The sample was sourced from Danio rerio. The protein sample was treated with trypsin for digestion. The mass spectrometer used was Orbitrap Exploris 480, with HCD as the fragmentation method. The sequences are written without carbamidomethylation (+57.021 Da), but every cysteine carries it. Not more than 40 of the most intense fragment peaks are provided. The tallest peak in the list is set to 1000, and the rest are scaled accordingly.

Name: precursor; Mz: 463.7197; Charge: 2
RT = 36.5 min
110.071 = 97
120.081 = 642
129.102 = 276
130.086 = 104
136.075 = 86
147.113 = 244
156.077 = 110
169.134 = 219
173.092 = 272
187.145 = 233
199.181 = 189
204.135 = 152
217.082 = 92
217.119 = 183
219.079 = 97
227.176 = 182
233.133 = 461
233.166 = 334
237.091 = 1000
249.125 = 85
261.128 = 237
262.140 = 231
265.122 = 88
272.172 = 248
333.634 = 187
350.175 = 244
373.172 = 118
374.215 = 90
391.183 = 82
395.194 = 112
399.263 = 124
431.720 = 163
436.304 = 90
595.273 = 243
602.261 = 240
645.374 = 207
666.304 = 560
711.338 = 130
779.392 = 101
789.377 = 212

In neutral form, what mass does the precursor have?
First m/z − 1.00728, then × 2: 925.425 Da.

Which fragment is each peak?
- 147.113: y1
- 262.140: y2
- 391.183: y3
- 595.273: y5
- 666.304: y6
- 779.392: y7
- 261.128: b2
- 129.102: y1-H2O
- 130.086: y1-NH3
- 373.172: y3-H2O
- 233.133: a2
- 431.720: parent-CH4SO^2
- 120.081: immonium F

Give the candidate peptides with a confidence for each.
M[Oxidation]LAGFEDK
Estimated confidence: 99%

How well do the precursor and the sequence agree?
The m/z should be 463.7180 in theory, so the error is +3.6 ppm.

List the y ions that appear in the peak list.
y1, y2, y3, y5, y6 and y7.